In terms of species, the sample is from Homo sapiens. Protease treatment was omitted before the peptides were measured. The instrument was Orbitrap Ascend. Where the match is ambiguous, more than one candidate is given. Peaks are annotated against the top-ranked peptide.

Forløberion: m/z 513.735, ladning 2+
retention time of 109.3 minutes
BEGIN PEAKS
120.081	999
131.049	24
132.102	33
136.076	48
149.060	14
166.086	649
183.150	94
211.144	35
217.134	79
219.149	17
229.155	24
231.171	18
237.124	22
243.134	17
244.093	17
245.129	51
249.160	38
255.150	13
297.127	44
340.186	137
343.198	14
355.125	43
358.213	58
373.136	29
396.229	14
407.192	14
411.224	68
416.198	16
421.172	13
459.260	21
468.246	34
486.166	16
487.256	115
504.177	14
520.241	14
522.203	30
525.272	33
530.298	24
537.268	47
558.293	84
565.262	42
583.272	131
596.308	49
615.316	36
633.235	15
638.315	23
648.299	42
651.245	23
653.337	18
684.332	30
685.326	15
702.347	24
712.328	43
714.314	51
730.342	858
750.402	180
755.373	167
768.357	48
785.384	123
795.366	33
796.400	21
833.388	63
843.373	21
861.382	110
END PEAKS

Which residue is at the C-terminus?
The residue is phenylalanine (F).

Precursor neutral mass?
(m/z − 1.00728) × 2 = 1025.455 Da.

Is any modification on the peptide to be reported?
No, nothing to report.

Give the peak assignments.
y1+ = 166.09, y2+ = 297.13, b2+ = 245.13, b3+ = 358.21, b4+ = 487.26, b5+ = 558.29, b6+ = 615.32, b7+ = 730.34, b8+ = 861.38, y5-H2O+ = 522.20, y6-H2O+ = 651.25, b7-H2O+ = 712.33, b8-H2O+ = 843.37, a2+ = 217.13, a4+ = 459.26, a5+ = 530.30, a7+ = 702.35, a8+ = 833.39, int(PI-CO) = 183.15, int(PI) = 211.14, int(IE) = 243.13, int(AGD) = 244.09, int(PIE) = 340.19, int(EAGD) = 373.14, int(PIEA) = 411.22, int(PIEAG) = 468.25, int(PIEAGD) = 583.27, imm. F = 120.08

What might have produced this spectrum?
1) FPIEAGDMF | 0.99

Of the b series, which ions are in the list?
b2, b3, b4, b5, b6, b7 and b8.